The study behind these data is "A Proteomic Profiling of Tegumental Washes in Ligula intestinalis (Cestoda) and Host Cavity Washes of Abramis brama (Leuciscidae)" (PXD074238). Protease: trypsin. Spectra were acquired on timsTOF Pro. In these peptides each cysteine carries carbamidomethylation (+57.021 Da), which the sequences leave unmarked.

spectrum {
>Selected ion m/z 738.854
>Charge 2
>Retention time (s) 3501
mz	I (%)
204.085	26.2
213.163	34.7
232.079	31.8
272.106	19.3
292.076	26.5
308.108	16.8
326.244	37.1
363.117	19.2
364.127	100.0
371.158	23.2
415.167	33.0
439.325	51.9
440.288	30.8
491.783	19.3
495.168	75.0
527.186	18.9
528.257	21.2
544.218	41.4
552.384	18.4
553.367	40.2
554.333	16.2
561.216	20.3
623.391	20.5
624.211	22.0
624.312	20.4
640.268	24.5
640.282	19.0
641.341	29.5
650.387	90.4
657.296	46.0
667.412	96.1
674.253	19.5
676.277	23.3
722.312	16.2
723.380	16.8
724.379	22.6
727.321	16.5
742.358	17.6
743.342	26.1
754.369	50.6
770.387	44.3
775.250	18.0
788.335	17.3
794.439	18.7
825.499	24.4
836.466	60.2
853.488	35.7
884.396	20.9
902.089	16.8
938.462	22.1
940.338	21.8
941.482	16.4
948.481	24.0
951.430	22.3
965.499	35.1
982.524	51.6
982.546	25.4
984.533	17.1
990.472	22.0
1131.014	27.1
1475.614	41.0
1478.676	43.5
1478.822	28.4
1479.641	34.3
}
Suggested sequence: VIILNNWEMCAN (secure)
Mods: only the fixed ones
Chemical formula: C64H101N17O19S2
Intensity explained: 41%
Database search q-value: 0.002
Specificity: one end was not made by the enzyme
Peak assignments:
y3: 364.127
y4: 495.168
y5: 624.211
b2: 213.163
b3: 326.244
b4: 439.325
b5: 553.367
b6: 667.412
b7: 853.488
b8: 982.546
b6-NH3: 650.387
b7-NH3: 836.466
b8-NH3: 965.499
a7: 825.499
internal-MCA: 363.117
internal-LNNW: 528.257
internal-NNWE: 544.218